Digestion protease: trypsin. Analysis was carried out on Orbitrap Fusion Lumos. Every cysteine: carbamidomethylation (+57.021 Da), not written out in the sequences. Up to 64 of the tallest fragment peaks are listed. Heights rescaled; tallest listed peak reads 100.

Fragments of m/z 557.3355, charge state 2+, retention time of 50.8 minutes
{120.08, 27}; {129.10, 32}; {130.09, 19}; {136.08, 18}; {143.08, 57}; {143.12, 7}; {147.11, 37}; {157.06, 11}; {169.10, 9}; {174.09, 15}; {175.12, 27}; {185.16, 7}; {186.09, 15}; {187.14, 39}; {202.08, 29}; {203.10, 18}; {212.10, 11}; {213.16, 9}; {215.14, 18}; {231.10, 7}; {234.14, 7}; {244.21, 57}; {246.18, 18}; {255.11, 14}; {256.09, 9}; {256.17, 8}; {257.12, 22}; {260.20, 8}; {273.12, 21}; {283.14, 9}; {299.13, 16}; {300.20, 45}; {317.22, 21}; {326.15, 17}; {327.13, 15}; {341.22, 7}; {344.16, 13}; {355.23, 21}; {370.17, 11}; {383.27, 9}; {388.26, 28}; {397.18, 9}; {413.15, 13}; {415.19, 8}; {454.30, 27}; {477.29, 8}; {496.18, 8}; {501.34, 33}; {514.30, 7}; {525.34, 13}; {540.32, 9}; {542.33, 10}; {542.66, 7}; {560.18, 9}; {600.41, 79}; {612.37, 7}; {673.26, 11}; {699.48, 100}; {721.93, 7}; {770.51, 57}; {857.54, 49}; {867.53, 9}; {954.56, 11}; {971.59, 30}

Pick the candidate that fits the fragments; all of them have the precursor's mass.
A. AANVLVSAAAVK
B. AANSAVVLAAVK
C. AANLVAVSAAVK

AANSAVVLAAVK, option B.

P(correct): 99%
Fragment assignments: 147.11 y1; 246.18 y2; 317.22 y3; 388.26 y4; 501.34 y5; 600.41 y6; 699.48 y7; 770.51 y8; 857.54 y9; 971.59 y10; 143.08 b2; 257.12 b3; 344.16 b4; 415.19 b5; 129.10 y1-H2O; 130.09 y1-NH3; 954.56 y10-NH3; 477.29 y10-H2O^2+; 326.15 b4-H2O; 327.13 b4-NH3; 397.18 b5-H2O; 174.09 int. NS-CO; 185.16 int. VL-CO; 186.09 int. AN; 202.08 int. NS; 213.16 int. VL; 255.11 int. ANS-H2O; 256.17 int. LAA; 273.12 int. ANS; 355.23 int. VLAA; 383.27 int. AVVL